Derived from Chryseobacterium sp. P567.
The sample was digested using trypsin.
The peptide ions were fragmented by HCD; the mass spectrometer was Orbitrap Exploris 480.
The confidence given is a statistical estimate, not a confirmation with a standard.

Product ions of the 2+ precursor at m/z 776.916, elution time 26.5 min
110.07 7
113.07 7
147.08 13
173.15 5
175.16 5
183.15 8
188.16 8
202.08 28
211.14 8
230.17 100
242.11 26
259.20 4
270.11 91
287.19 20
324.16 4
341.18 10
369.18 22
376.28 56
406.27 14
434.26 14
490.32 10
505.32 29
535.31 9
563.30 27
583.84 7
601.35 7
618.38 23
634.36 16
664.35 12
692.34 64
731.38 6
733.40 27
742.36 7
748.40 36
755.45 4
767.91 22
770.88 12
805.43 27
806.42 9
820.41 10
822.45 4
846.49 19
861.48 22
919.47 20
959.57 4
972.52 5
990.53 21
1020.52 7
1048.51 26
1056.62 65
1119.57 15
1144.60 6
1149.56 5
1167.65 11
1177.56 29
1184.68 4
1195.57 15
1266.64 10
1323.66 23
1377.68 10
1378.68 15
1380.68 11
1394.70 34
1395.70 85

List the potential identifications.
[TMT6plex]-GFEEINEEK[TMT6plex] (99%)

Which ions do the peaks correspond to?
m/z 230.17: whole tag
m/z 259.20: a1
m/z 287.19: b1
m/z 376.28: y1
m/z 406.27: a2
m/z 434.26: b2
m/z 505.32: y2
m/z 535.31: a3
m/z 563.30: b3
m/z 634.36: y3
m/z 664.35: a4
m/z 692.34: b4
m/z 731.38: y4-17
m/z 748.40: y4
m/z 767.91: precursor-18^2
m/z 805.43: b5
m/z 861.48: y5
m/z 919.47: b6
m/z 972.52: y6-18
m/z 990.53: y6
m/z 1020.52: a7
m/z 1048.51: b7
m/z 1119.57: y7
m/z 1149.56: a8
m/z 1177.56: b8
m/z 1266.64: y8

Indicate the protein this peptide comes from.
Rad50/SbcC-type AAA domain-containing protein (AOB46_18250, A0A0N0ZUX6, Chryseobacterium indologenes), residues 202 to 210; it is shared, with other genes numbering 1.

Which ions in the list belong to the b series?
b1, b2, b3, b4, b5, b6, b7 and b8.

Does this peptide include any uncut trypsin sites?
The peptide contains none.

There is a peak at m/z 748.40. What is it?
m/z 748.40: y4, the last 4 residues (NEEK), charge 1+.